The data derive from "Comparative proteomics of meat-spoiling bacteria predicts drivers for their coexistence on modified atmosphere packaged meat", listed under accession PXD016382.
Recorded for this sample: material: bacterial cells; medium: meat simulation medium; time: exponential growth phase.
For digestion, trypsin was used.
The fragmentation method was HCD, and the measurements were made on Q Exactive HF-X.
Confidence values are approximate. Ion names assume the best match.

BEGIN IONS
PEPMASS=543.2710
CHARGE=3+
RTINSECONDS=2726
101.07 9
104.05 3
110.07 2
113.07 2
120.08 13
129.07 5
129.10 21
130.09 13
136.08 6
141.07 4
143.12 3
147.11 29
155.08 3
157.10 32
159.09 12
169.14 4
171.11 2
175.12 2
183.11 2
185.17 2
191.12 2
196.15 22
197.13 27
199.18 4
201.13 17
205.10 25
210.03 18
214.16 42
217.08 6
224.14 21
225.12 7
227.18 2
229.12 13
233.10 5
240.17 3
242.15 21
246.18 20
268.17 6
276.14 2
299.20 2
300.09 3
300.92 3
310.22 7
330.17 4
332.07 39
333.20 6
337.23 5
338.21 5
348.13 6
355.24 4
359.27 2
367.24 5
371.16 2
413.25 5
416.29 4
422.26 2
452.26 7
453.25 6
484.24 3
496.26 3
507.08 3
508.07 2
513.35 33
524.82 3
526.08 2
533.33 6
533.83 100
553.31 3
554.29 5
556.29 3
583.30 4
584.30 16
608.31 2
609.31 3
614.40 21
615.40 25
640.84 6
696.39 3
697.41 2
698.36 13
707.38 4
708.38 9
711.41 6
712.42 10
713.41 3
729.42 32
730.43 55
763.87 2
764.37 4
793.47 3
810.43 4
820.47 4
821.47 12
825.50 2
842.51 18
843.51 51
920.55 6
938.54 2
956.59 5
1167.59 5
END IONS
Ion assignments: y1 +K (147.11), y2 +W (333.20), y3 +Y (496.26), y4 +S (583.30), y5 +L (696.39), y6 +N (810.43), y10 (1167.59), y10++ (584.30), y11++ +I (640.84), y12++ +D (698.36), y13++ +M (763.87), b2 +TM (233.10), b3 +D (348.13), y1-H2O (129.10), y1-NH3 (130.09), a2 (205.10), imm. M (104.05), imm. Y (136.08), imm. W (159.09), y13++ isotope (764.37)
Suggested sequence: TMDIGGDKNLSYWK (high)
Mods: none
Chemical formula: C72H110N18O23S
Calculated monoisotopic mass: 1626.7712 Da
Mass error: +12.3 ppm
Bond coverage: 10 of 13
Order not fixed by the main ion series: G5-K8